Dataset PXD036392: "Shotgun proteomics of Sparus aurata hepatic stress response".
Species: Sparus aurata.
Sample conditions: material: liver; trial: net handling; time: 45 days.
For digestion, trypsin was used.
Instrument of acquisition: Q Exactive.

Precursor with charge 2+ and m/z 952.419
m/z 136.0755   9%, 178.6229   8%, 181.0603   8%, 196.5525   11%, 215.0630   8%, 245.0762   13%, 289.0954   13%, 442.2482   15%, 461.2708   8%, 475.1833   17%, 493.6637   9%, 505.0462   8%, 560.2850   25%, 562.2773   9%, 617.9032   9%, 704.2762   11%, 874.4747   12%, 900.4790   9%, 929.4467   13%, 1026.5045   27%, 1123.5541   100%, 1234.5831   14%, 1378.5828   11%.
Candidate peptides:
- EDFTC(cam)QPPGGPSAPC(cam)GVK	90%
Formula: C80H122N22O28S2
Bonds covered: 5 of 17
Source protein: Arsenite methyltransferase (AS3MT, A0A671TWS0)
Location: 359-376
Organism: Sparus aurata
Residues whose order the peaks leave open: E1-D2, F3-Q6, G9-A13, P14-K18
Ion assignments:
mz,ion
560.2850,y5+
929.4467,y10+
1026.5045,y11+
1123.5541,y12+
562.2773,y12++
245.0762,b2+
1234.5831,y13-NH3+
475.1833,b4-H2O+
289.0954,int. C(cam)Q